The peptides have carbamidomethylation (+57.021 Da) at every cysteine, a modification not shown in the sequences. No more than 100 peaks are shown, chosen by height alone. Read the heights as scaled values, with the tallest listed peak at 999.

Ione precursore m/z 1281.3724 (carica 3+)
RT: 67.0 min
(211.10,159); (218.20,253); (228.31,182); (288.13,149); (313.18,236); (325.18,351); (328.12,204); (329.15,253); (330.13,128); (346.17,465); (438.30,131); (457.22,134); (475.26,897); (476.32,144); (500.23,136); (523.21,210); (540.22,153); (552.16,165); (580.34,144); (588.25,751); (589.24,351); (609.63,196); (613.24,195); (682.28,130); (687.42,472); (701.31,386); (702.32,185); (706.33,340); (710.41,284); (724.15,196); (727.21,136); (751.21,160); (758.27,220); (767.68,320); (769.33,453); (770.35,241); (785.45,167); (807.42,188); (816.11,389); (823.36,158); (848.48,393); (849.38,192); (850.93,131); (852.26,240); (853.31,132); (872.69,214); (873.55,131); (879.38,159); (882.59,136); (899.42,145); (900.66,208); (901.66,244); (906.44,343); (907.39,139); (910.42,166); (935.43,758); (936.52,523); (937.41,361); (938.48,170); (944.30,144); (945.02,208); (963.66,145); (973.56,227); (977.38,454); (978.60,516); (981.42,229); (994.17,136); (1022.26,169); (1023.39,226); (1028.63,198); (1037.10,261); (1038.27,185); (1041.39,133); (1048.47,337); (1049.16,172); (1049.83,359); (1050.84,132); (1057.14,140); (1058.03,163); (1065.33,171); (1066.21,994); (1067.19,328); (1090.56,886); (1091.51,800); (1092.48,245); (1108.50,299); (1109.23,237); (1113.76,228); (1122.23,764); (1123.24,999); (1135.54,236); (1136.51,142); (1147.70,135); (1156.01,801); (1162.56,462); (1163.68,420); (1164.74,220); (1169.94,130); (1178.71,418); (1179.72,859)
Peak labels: 218.20 y2+, 346.17 y3+, 475.26 y4+, 588.25 y5+, 701.31 y6+, 848.48 y7+, 935.43 y8+, 1048.47 y9+, 1162.56 y10+, 1049.83 y20++, 500.23 b4+, 613.24 b5+, 769.33 b7+, 906.44 b8+, 977.38 b9+, 1090.56 b10+, 816.11 b16++, 1037.10 b21++, 1122.23 b23++, 1178.71 b24++, 1123.24 b33+++, 328.12 y3-H2O+, 329.15 y3-NH3+, 476.32 y4+ iso1, 589.24 y5+ iso1, 702.32 y6+ iso1, 770.35 b7+ iso1, 849.38 y7+ iso1, 907.39 b8+ iso1, 936.52 y8+ iso1, 1163.68 y10+ iso1
Proposed peptide: KLEELGVHAIMPGASPIGSGQGILNPLNLSFIIEQAK
Match confidence: firm, 99%
Alternative assignments: none
Formula: C173H285N45O51S
Calculated monoisotopic mass: 3841.0812 Da
Backbone bonds with an ion: 20 of 36
Observed mass: 3841.095 Da

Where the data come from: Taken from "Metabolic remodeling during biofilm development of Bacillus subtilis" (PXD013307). The specimen is from Bacillus subtilis subsp. subtilis NCIB 3610 = ATCC 6051 = DSM 10. The proteins underwent trypsin digestion. Fragmentation type: HCD. Fragments were measured at unit resolution, so match them within 0.5 m/z.